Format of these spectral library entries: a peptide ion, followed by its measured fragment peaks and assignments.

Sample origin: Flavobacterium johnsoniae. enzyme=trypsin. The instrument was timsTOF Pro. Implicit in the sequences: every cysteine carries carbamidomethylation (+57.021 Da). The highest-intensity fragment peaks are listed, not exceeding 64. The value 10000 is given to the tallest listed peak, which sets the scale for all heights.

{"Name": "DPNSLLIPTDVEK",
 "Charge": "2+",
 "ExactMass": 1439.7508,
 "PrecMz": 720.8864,
 "mz": [259.147, 276.153, 281.084, 281.111, 310.101, 314.134, 327.130, 351.124, 355.174, 358.158, 369.140, 375.232, 376.232, 396.152, 413.202, 414.161, 434.210, 464.213, 481.229, 498.300, 499.256, 509.232, 524.307, 527.244, 528.263, 540.813, 542.243, 577.293, 586.811, 596.303, 611.332, 622.320, 622.833, 624.306, 638.385, 640.330, 663.359, 663.866, 669.896, 686.369, 688.351, 702.862, 708.398, 712.375, 735.393, 736.387, 737.394, 753.411, 753.424, 769.417, 801.408, 801.436, 850.465, 875.406, 914.521, 1009.587, 1027.608, 1028.609, 1038.587, 1114.629, 1115.649, 1172.599, 1229.674, 1440.771],
 "intensity": [344, 485, 278, 278, 473, 278, 1166, 241, 344, 245, 610, 220, 477, 1493, 307, 1377, 286, 369, 1746, 232, 771, 1560, 340, 1555, 261, 257, 1028, 365, 307, 568, 253, 1833, 266, 419, 369, 4126, 423, 817, 266, 241, 10000, 261, 680, 622, 411, 270, 352, 1261, 925, 261, 435, 4250, 369, 299, 5923, 294, 493, 1078, 232, 568, 299, 245, 286, 2327],
 "assignment": ["", "y2", "", "", "b3-NH3", "PTD internal", "b3", "", "", "", "", "", "", "b4-H2O", "PTDV internal", "b4", "", "", "", "", "", "b5-H2O", "", "b5", "", "", "PTDVE internal", "", "", "", "", "b6-H2O", "", "", "PNSLLI internal", "b6", "y12++", "", "", "", "y6", "", "", "precursor-NH3++", "b7-H2O", "b7-NH3", "", "b7", "", "", "", "y7", "b8", "", "y8", "y9-H2O", "y9", "", "", "y10", "", "", "", ""]}
P(correct): 99%

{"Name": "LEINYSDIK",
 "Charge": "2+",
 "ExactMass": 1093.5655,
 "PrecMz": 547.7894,
 "mz": [195.109, 215.138, 217.145, 233.309, 243.132, 260.196, 278.110, 295.266, 303.146, 339.168, 341.169, 356.216, 357.179, 375.223, 377.225, 392.204, 420.186, 436.155, 444.249, 446.243, 451.204, 451.736, 460.213, 462.158, 462.251, 463.268, 470.254, 479.211, 480.171, 505.209, 515.271, 521.252, 538.312, 566.265, 575.246, 576.227, 592.298, 593.254, 594.295, 602.301, 606.323, 625.318, 649.330, 689.260, 692.348, 693.890, 705.270, 721.343, 722.299, 722.323, 723.328, 739.358, 741.347, 750.329, 834.443, 849.417, 852.444, 852.484, 963.469, 964.468, 974.444, 981.489, 984.488, 997.473],
 "intensity": [212, 1459, 225, 230, 1768, 1833, 438, 247, 203, 239, 270, 619, 283, 888, 239, 539, 292, 292, 212, 314, 203, 340, 327, 795, 1967, 605, 247, 234, 751, 305, 270, 230, 217, 212, 367, 884, 247, 499, 221, 225, 225, 2006, 247, 217, 199, 376, 221, 256, 897, 305, 314, 4741, 217, 296, 199, 239, 10000, 385, 243, 318, 252, 3411, 340, 278],
 "assignment": ["", "a2", "", "", "b2", "y2", "NY internal", "", "", "", "", "b3", "", "y3", "", "", "", "", "y4-H2O", "", "", "", "", "", "y4", "", "b4", "YSDI internal", "NYSD internal", "", "", "", "", "", "", "", "", "", "", "", "", "y5", "", "", "", "", "", "y6-H2O", "", "y6-NH3", "", "y6", "", "", "y7-H2O", "", "y7", "", "y8-H2O", "y8-NH3", "", "y8", "", ""]}
P(correct): 99%

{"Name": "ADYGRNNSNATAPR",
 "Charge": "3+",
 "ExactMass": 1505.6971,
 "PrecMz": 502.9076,
 "mz": [215.136, 255.142, 283.103, 321.158, 323.156, 328.645, 343.210, 346.663, 351.664, 394.151, 395.164, 413.674, 415.212, 428.169, 436.705, 440.695, 442.222, 444.256, 456.193, 473.216, 479.679, 481.213, 488.189, 490.199, 492.203, 504.740, 508.264, 515.293, 525.080, 529.250, 532.731, 533.744, 550.781, 551.731, 560.256, 563.262, 570.281, 570.778, 581.300, 603.297, 605.281, 621.289, 629.268, 629.340, 630.321, 643.791, 651.818, 662.321, 666.315, 670.814, 701.318, 709.823, 710.329, 717.375, 746.329, 791.356, 792.342, 806.351, 861.373, 879.376, 1157.572, 1303.614, 1320.652, 1435.674],
 "intensity": [1024, 2404, 616, 669, 815, 930, 2581, 1348, 679, 669, 1003, 606, 898, 753, 825, 1086, 606, 7856, 1149, 794, 941, 690, 1170, 815, 606, 982, 606, 7720, 710, 721, 836, 710, 1202, 616, 763, 690, 898, 2822, 794, 669, 1714, 867, 700, 4368, 659, 3071, 742, 1891, 637, 700, 627, 742, 2278, 1076, 1223, 1379, 1066, 637, 648, 1274, 8223, 10000, 6875, 5903],
 "assignment": ["", "y2-NH3", "", "", "", "", "y3", "", "", "", "", "", "", "", "", "", "", "y4", "", "", "", "", "", "", "", "", "", "y5", "", "", "", "", "y10++", "", "", "b5", "y11-H2O++", "y11-NH3++", "", "", "", "", "", "y6", "", "", "y12-H2O++", "", "", "", "", "y13-NH3++", "", "", "", "b7", "", "", "", "", "y11", "y12-NH3", "y12", "y13"]}
P(correct): 99%